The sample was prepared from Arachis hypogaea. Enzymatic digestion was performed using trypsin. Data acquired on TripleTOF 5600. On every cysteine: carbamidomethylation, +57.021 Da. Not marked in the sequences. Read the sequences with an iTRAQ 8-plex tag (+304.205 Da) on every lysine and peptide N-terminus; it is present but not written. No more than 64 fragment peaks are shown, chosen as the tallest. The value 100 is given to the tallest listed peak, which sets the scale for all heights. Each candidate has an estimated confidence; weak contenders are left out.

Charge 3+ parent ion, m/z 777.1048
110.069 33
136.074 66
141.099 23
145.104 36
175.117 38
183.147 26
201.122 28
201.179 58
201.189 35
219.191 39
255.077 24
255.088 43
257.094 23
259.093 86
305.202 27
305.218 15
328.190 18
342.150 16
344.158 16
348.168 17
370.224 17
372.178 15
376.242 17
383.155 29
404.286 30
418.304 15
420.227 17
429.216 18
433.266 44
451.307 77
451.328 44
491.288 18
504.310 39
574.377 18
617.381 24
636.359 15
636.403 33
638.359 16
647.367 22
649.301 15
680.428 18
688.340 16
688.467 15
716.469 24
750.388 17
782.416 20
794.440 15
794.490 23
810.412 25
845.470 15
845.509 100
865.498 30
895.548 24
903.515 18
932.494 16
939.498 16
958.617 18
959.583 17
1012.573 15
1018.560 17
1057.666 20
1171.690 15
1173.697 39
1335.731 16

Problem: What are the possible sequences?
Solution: QALVELVDYVTSANAK
Estimated probability: 99%

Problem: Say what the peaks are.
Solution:
| m/z | ion |
|---|---|
| 136.074 | immonium Y |
| 328.190 | int. LVD |
| 344.158 | int. SANA |
| 433.266 | b1 |
| 451.328 | y1 |
| 504.310 | b2 |
| 617.381 | b3 |
| 636.403 | y3 |
| 688.467 | a4 |
| 716.469 | b4 |
| 845.509 | b5 |
| 1057.666 | b7 |
| 1335.731 | b9 |

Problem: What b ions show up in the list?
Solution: b1, b2, b3, b4, b5, b7 and b9.